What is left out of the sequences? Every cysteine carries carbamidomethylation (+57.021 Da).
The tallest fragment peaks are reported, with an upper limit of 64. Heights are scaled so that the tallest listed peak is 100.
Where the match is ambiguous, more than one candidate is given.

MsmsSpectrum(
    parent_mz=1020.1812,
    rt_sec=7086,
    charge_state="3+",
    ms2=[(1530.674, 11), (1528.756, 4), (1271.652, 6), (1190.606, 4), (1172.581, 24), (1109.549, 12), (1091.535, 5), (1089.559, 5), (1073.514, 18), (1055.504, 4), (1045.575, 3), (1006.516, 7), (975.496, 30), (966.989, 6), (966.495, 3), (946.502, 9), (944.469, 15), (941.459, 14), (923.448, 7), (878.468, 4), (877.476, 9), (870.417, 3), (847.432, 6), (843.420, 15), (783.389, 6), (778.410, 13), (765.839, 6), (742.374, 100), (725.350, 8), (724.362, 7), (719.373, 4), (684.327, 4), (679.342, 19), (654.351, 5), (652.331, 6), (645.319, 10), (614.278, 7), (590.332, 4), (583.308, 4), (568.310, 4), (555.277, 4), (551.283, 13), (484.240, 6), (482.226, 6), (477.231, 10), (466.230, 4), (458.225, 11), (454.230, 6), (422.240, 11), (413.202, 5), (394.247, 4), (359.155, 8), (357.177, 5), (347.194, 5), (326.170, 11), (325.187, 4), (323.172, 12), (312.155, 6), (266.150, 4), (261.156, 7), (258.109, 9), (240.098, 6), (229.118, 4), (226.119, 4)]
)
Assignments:
261.156: y2
477.231: y4
645.319: y6
742.374: y7
843.420: y8
944.469: y9
1073.514: y10
1172.581: y11
1271.652: y12
1528.756: y14
975.496: y18^2
458.225: b4
555.277: b5
654.351: b6
783.389: b7
870.417: b8
941.459: b9
1109.549: b11
724.362: y7-H2O
725.350: y7-NH3
1055.504: y10-H2O
966.495: y18-H2O^2
966.989: y18-NH3^2
312.155: b3-H2O
923.448: b9-H2O
1091.535: b11-H2O
226.119: internal QP
229.118: internal VE
240.098: internal EQ-H2O
258.109: internal EQ
266.150: internal PAP
323.172: internal PPQ
325.187: internal QPV
326.170: internal PVE
357.177: internal QVE
359.155: internal TEQ
413.202: internal PVES
422.240: internal PPQV
454.230: internal EQPV
482.226: internal PPASE
484.240: internal PVESA
551.283: internal PPQVE
590.332: internal PAPPQV
679.342: internal PPQVEQ
Assignment: VTEQPVESAPAPPQVEQVVETTPPASENK (confidence 0.99)
Calculated mass: 3057.5142 Da | Precursor mass error: +2.5 ppm | Intensity explained: 80% | Backbone bonds with an ion: 17 of 28 | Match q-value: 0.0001 | Organism: Caenorhabditis elegans | Observed mass: 3057.522 Da

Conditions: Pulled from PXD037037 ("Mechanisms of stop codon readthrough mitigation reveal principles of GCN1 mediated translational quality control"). The study's record names Caenorhabditis elegans and Homo sapiens. Proteins were proteolysed with trypsin. Instrument: Q Exactive HF; fragmentation: HCD.